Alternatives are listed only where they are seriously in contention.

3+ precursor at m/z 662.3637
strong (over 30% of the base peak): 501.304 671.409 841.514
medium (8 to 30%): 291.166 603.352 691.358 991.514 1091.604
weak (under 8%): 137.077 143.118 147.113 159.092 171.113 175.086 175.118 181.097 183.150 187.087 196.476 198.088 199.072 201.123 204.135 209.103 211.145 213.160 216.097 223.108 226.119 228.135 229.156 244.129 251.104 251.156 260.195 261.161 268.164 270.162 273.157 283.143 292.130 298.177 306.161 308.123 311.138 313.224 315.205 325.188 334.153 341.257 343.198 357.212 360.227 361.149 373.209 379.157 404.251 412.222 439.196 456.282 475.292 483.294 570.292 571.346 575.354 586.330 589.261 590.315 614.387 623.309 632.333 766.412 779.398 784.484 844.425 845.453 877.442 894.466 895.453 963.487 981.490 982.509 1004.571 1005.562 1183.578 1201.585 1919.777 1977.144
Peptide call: DKVLFYQSYGIGIPLSGK
Estimated probability: 99%
Close rivals: none
Elemental formula: C94H145N21O26
Calculated monoisotopic mass: 1984.0670 Da
Error: +1.2 ppm
Share of listed intensity explained: 78%
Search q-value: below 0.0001
Taxon: Sordaria macrospora
Order taken from the database: D1-K2
Labelled peaks: {"501.304": "y5", "671.409": "y7", "841.514": "y9", "291.166": "y3", "603.352": "b5", "1091.604": "y11", "143.118": "internal GI-CO", "784.484": "y8", "614.387": "y6", "223.108": "internal SY-CO", "456.282": "b4", "343.198": "b3", "211.145": "internal IP", "292.130": "internal YQ", "766.412": "b6", "283.143": "internal FY-CO", "483.294": "y5-H2O", "251.156": "y5++", "298.177": "internal PLS", "183.150": "internal IP-CO", "1201.585": "b10", "204.135": "y2", "325.188": "b3-H2O", "1004.571": "y10", "226.119": "b2-H2O", "963.487": "b8-H2O", "244.129": "b2", "147.113": "y1", "261.161": "internal LF", "981.490": "b8", "894.466": "b7", "360.227": "internal VLF", "171.113": "internal GI", "404.251": "y4", "273.157": "y3-H2O", "198.088": "internal QS-H2O", "877.442": "b7-NH3", "439.196": "internal FYQ", "1183.578": "b10-H2O", "308.123": "internal SYG", "311.138": "internal FY", "213.160": "internal VL", "341.257": "internal KVL", "575.354": "a5", "228.135": "internal GIG", "201.123": "internal LS", "268.164": "internal GIP", "586.330": "b5-NH3", "216.097": "internal QS", "315.205": "a3", "251.104": "internal SY"}

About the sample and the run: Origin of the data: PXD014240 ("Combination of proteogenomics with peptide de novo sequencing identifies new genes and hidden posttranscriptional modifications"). The specimen is from Sordaria macrospora. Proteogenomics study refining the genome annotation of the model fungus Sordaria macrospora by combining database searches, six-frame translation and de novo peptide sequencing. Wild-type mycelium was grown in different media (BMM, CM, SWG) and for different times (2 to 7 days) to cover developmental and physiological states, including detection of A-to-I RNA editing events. Conditions of this sample: strain: R19027 (wild type); genotype: wild type; genome: PRJNA391581; material: mycelium; time: 7 days; medium: BMM liquid medium; method: trypsin digestion, pH 8. Digestion protease: trypsin.